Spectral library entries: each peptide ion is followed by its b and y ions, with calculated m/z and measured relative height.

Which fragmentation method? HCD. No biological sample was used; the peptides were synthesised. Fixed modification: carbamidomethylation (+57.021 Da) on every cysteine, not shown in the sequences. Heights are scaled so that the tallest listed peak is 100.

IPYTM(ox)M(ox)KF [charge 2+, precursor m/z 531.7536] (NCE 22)
(166.086 | 5) y1
(211.144 | 6) b2
(374.207 | 2) b3
(426.685 | 6) y6^2
(449.214 | 7) b7^2
(475.212 | 100) y7^2
(588.252 | 1) y4
(689.300 | 4) y5
(769.326 | 2) b6
(852.363 | 15) y6
(897.421 | 3) b7
(949.416 | 15) y7

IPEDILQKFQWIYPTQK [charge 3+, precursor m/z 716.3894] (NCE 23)
(473.272 | 50) y4
(636.335 | 100) y5
(749.419 | 50) y6
(790.435 | 50) y12^2
(904.491 | 50) y14^2
(935.499 | 50) y7
(969.012 | 100) y15^2
(1017.538 | 100) y16^2

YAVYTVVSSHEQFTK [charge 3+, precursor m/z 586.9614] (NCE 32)
(147.113 | 13) y1
(235.108 | 100) b2
(248.160 | 12) y2
(334.176 | 16) b3
(395.229 | 4) y3
(438.714 | 3) y7^2
(482.230 | 8) y8^2
(523.287 | 9) y4
(531.764 | 22) y9^2
(581.299 | 19) y10^2
(631.822 | 28) y11^2
(652.330 | 11) y5
(713.354 | 28) y12^2
(762.888 | 13) y13^2
(789.389 | 14) y6
(798.407 | 8) y14^2
(876.421 | 14) y7
(963.453 | 48) y8
(1062.521 | 39) y9
(1161.590 | 13) y10
(1262.638 | 12) y11
(1425.701 | 2) y12

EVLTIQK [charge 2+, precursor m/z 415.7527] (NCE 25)
(147.113 | 14) y1
(229.118 | 14) b2
(245.155 | 2) y4^2
(275.171 | 23) y2
(301.697 | 30) y5^2
(388.255 | 41) y3
(489.303 | 100) y4
(602.387 | 86) y5
(701.456 | 4) y6